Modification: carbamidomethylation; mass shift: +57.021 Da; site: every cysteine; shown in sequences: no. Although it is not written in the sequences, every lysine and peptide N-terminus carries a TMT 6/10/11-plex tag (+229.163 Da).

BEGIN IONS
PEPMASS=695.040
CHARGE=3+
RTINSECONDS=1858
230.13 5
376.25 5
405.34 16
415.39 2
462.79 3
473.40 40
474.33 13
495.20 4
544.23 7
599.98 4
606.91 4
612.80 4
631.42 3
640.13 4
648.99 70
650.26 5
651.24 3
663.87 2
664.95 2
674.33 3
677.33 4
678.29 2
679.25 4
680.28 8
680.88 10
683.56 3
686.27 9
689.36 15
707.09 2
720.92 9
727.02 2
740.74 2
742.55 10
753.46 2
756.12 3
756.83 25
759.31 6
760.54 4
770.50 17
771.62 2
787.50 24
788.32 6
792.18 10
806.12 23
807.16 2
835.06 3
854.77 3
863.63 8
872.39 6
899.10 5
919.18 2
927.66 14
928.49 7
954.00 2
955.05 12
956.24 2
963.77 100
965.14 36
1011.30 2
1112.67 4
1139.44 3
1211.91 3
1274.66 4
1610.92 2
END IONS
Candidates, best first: no reliable match

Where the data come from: Species listed for the study: Homo sapiens and Mus musculus. The sample: material: sorted blood reticulocytes; method: TMT multiplexed, SPS-MS3 with FAIMS; fraction: BPRP fraction 10. The sample was digested using trypsin. These are CID spectra. Fragment masses are of low resolution, good to about 0.5 m/z.